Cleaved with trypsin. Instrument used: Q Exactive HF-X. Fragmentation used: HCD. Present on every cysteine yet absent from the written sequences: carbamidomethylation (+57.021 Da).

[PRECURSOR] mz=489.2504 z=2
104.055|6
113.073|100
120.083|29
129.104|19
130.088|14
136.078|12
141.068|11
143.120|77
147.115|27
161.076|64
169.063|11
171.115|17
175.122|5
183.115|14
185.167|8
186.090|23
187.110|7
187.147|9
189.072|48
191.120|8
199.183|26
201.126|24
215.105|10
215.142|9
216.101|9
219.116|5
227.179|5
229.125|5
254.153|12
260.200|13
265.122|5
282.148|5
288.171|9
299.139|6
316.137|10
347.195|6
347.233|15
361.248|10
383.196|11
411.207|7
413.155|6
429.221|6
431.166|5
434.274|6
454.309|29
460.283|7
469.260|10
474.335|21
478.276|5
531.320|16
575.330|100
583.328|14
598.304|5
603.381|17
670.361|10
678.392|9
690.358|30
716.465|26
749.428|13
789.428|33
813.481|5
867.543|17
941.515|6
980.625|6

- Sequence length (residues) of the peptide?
  Peptide length = 9 residues.

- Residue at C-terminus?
  Lysine (K)

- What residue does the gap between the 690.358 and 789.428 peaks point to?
  The gap comes to 99.070. The residue that fits is valine (V), residue mass 99.068.

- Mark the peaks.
  147.115 [y1], 260.200 [y2], 347.233 [y3], 478.276 [y4], 575.330 [y5], 288.171 [y5++], 690.358 [y6], 789.428 [y7], 189.072 [b2], 129.104 [y1-H2O], 130.088 [y1-NH3], 161.076 [a2], 316.137 [internal PMS], 429.221 [internal PMSI], 431.166 [internal DPMS], 104.055 [Imm-M]

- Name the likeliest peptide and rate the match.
  GMVDPMSIK
How sure: confident

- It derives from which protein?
  Pseudouridine synthase (RAK27_17460, A0AAW9KBC3, Carnobacterium maltaromaticum), residues 138 to 146.

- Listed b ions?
  b2.

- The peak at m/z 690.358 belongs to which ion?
  The signal at m/z 690.358 corresponds to y6, namely the last 6 residues (DPMSIK), charge 1+.